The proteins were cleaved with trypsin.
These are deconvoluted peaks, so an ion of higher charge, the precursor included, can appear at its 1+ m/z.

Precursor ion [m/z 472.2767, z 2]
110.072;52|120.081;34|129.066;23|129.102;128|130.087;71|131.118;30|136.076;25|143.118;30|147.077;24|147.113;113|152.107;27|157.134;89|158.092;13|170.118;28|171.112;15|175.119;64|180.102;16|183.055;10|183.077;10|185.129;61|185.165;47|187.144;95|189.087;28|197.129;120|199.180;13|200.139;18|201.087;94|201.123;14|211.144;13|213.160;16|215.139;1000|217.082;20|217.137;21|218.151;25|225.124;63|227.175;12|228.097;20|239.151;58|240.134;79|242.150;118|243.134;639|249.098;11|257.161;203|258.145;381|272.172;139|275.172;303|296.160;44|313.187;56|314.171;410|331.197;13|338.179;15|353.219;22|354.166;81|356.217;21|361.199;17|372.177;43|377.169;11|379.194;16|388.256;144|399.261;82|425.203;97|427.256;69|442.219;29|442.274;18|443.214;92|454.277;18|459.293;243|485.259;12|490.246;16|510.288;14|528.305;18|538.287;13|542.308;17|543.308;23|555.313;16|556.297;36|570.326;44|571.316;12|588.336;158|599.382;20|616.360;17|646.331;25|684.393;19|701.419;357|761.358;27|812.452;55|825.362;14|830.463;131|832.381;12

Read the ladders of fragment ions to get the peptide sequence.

Precursor (2+) at m/z 472.2767: neutral mass 942.539 Da.

With water plus a proton (19.018) as the starting point, the y ladder from the C-terminus reads:
y1 147.113: +128.095 = K
y2 275.172: +128.059 = Q
y3 388.256: +113.084 = L/I
y4 459.293: +71.037 = A
y5 588.336: +129.043 = E
y6 701.419: +113.083 = L/I
y7 830.463: +129.044 = E
Interval from the last y ion to the full peptide (MH+): 113.08 = L/I

b series, N-terminal residue first, counted from a proton (1.007):
b2 243.134: +242.127 = tentatively E + L/I, or K + N, order unknown
b3 356.217: +113.083 = L/I
b4 485.259: +129.042 = E
b5 556.297: +71.038 = A
From the last b ion to the whole peptide (MH+ - H2O): 369.24 = a gap (residues unknown)

The peptide matched here is LELEAIQK; its mass is calculated as 942.539 Da. Note that the steps do not separate L from I.

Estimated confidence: 99%
Fragment matches: y1-H2O at 129.102, y1-NH3 at 130.087, y1 at 147.113, internal-AI-CO at 157.134, internal-EA-H2O at 183.077, internal-AI at 185.129, internal-EA at 201.087, a2 at 215.139, b2-H2O at 225.124, internal-IQ at 242.150, b2 at 243.134, y2-H2O at 257.161, y2-NH3 at 258.145, y2 at 275.172, internal-LEA-H2O at 296.160, internal-AIQ at 313.187, internal-LEA at 314.171, internal-ELE-H2O at 354.166, b3 at 356.217, internal-ELE at 372.177, y3 at 388.256, internal-LEAI at 427.256, internal-ELEA at 443.214, y4 at 459.293, b4 at 485.259, a5 at 528.305, b5-H2O at 538.287, b5 at 556.297, y5-H2O at 570.326, y5 at 588.336, y6-NH3 at 684.393, y6 at 701.419, y7-H2O at 812.452, y7 at 830.463